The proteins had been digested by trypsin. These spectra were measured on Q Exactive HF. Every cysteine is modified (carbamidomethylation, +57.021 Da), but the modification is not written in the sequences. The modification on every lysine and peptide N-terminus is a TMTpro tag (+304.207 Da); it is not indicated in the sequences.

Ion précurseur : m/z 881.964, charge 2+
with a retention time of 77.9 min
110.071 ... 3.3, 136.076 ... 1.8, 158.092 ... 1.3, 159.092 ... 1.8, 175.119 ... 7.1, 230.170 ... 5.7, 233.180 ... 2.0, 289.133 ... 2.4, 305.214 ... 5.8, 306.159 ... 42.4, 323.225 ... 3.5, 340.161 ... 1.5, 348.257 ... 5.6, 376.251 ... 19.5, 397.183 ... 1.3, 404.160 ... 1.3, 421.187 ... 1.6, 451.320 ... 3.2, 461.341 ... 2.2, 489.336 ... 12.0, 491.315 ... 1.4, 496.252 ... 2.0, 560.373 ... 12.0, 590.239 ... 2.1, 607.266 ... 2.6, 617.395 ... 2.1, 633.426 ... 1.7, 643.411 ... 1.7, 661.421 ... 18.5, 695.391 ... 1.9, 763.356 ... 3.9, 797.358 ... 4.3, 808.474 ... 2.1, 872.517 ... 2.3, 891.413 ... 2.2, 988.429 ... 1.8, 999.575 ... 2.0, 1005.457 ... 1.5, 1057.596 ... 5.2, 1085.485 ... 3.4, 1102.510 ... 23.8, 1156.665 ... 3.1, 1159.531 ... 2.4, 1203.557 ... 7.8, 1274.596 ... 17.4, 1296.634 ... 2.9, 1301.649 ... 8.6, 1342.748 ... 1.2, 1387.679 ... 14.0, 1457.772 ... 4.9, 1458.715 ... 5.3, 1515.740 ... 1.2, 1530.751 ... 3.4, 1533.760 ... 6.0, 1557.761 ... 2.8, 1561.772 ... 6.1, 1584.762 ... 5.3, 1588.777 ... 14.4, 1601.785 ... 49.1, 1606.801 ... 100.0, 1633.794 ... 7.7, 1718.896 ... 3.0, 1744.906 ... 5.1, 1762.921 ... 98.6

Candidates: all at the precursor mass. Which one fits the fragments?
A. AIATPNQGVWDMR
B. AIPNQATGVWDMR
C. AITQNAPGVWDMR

Answer: A
In terms of matched b and y ions, the counts are 20 for A, 13 for B and 13 for C.

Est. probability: 0.99
Identified fragments: 175.119 (y1), 306.159 (y2), 421.187 (y3), 607.266 (y4), 763.356 (y6), 891.413 (y7), 1005.457 (y8), 1102.510 (y9), 1203.557 (y10), 1274.596 (y11), 1387.679 (y12), 376.251 (b1), 489.336 (b2), 560.373 (b3), 661.421 (b4), 872.517 (b6), 1057.596 (b8), 1156.665 (b9), 1342.748 (b10), 1457.772 (b11), 158.092 (y1-NH3), 289.133 (y2-NH3), 404.160 (y3-NH3), 590.239 (y4-NH3), 988.429 (y8-NH3), 1085.485 (y9-NH3), 643.411 (b4-H2O), 348.257 (a1), 461.341 (a2), 633.426 (a4), 1762.921 (prec), 340.161 (internal PNQ), 397.183 (internal PNQG), 496.252 (internal PNQGV), 159.092 (imm W), 305.214 (tag ion)